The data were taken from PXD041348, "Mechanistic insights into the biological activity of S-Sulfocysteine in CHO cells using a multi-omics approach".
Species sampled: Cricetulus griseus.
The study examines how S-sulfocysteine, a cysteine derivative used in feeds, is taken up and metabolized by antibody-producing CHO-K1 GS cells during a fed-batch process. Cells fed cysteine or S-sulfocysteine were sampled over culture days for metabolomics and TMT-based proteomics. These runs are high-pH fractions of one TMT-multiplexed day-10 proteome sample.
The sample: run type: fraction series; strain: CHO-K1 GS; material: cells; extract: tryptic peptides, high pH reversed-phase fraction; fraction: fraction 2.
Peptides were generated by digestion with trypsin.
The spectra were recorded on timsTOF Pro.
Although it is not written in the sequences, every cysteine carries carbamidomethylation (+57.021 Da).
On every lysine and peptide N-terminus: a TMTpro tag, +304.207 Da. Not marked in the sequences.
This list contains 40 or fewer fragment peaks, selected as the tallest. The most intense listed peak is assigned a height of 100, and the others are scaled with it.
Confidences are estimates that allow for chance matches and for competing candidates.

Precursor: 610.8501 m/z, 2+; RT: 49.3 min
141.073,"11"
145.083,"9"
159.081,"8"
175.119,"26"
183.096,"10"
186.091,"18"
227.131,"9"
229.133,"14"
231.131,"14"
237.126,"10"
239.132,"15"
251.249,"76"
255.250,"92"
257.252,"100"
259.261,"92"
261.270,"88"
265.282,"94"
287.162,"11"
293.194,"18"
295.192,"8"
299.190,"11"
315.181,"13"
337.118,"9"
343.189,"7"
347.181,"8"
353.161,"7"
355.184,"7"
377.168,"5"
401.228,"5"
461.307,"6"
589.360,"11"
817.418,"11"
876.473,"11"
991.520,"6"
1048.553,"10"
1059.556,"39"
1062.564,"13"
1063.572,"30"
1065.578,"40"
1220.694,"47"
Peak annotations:
  175.12 y1 +R
  817.42 y8
  461.31 b2 +VG
  589.36 b3 +Q
  876.47 b6 +ASE
  229.13 y2-NH3
  1220.69 precursor
Match: VGQASEVAR - 90%
Elemental formula: C45[13C]7H90N14[15N]2O17
Bonds covered: 5 of 8
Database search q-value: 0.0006
Neutral mass: 1219.686 Da
Order not fixed by the main ion series: A4-E6, V7-A8